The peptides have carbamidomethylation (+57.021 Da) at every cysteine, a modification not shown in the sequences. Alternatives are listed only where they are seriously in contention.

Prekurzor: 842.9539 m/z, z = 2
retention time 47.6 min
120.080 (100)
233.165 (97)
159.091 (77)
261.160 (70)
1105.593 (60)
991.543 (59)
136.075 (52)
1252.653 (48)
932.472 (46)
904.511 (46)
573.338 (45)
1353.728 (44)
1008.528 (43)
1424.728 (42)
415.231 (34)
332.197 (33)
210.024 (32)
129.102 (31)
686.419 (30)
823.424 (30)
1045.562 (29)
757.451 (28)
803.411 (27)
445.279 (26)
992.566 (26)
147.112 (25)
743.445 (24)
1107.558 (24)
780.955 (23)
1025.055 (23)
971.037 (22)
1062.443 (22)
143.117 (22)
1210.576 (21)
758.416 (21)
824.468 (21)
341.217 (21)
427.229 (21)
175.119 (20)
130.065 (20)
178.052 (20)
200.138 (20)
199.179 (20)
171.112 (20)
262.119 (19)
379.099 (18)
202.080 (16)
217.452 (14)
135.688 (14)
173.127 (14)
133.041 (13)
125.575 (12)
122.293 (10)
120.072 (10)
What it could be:
1) FLATFNSFAIQGQIK - 99%
PTMs: none
Monoisotopic mass: 1683.8984 Da
Explained intensity: 51%
Precursor neutral mass: 1683.893 Da
Residues the ladder does not order: F1-L2, G12-I14
Explained peaks: 120.080: F immonium | 129.102: y1-H2O+ | 147.112: y1+ | 202.080: NS internal | 233.165: a2+ | 261.160: b2+ | 262.119: FN internal | 332.197: b3+ | 415.231: b4-H2O+ | 427.229: IQGQ internal | 445.279: y4+ | 573.338: y5+ | 686.419: y6+ | 757.451: y7+ | 904.511: y8+ | 991.543: y9+ | 1105.593: y10+ | 1252.653: y11+ | 1353.728: y12+ | 1424.728: y13+

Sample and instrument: The proteins underwent trypsin digestion. Note that the data were acquired on LTQ Orbitrap Elite with HCD fragmentation.